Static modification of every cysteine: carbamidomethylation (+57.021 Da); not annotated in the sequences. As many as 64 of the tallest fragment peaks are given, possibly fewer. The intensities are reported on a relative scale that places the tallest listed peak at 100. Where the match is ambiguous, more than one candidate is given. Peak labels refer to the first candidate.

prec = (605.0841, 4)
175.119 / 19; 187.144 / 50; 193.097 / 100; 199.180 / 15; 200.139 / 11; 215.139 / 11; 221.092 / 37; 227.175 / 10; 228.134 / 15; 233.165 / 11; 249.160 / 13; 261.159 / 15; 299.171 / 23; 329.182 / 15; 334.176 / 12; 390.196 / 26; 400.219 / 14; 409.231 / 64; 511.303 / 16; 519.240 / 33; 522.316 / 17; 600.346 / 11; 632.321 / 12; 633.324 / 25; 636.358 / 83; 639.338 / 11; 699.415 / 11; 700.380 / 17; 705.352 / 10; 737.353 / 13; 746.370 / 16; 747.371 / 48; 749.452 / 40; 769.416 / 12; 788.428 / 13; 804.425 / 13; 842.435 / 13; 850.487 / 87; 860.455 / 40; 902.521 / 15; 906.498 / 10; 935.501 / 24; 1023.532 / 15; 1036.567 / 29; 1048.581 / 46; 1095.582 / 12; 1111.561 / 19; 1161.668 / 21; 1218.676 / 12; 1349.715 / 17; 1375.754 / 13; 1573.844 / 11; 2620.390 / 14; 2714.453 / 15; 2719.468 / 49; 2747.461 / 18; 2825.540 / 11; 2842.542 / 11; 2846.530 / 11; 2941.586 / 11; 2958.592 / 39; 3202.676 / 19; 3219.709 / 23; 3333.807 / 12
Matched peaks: 175.119 = y1, 193.097 = a2, 221.092 = b2, 329.182 = int TIN, 334.176 = b3, 409.231 = y3, 511.303 = int FLLH, 522.316 = y4, 636.358 = y5, 749.452 = y6, 850.487 = y7, 1036.567 = y8, 1375.754 = y11, 1573.844 = y13
Best hit: GYLFLLHPTPELWTINLPHR (99%)
Formula: C117H173N29O27; Order taken from the database: G1-Y2, F4-H7, P8-T9, P10-L12, P18-H19

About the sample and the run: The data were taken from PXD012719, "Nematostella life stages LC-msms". Sample species: Nematostella vectensis. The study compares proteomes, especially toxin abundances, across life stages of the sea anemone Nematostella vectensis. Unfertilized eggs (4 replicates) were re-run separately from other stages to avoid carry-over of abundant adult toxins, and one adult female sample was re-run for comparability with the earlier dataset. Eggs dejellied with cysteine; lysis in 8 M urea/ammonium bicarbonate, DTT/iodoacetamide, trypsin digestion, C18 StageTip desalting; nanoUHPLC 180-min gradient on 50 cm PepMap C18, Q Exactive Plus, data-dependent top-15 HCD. Cleaved with trypsin. These are deconvoluted peaks, so an ion of higher charge, the precursor included, can appear at its 1+ m/z.